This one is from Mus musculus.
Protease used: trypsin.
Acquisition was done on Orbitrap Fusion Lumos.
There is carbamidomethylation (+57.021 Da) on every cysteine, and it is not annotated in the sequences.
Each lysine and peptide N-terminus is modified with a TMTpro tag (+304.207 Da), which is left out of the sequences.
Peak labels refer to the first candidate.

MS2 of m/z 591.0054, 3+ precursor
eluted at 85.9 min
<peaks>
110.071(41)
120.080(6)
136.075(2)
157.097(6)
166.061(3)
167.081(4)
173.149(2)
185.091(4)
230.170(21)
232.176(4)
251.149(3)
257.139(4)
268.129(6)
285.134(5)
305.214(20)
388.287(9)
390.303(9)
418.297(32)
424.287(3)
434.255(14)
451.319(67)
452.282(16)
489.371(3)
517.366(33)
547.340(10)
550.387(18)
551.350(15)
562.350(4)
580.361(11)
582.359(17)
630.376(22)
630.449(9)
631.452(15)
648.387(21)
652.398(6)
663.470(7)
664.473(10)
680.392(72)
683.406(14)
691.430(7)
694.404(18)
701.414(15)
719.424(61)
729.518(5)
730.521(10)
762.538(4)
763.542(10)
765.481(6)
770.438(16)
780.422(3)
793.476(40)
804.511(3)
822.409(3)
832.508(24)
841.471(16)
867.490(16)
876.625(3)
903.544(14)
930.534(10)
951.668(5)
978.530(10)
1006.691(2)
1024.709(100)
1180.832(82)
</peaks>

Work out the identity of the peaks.
451.319 (y1) | 580.361 (y2) | 694.404 (y3) | 841.471 (y4) | 978.530 (y5) | 452.282 (b1) | 551.350 (b2) | 680.392 (b3) | 793.476 (b4) | 930.534 (b5) | 562.350 (y2-H2O) | 424.287 (a1) | 652.398 (a3) | 765.481 (a4) | 110.071 (immonium H) | 120.080 (immonium F) | 305.214 (intact tag)

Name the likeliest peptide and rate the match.
FVEIHFNEK
Probability correct: 99%

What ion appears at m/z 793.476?
The peak at m/z 793.476 comes from b4, that is, the first 4 residues (FVEI), charge 1+.

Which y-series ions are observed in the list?
y1, y2, y3, y4 and y5.

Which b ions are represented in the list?
b1, b2, b3, b4 and b5.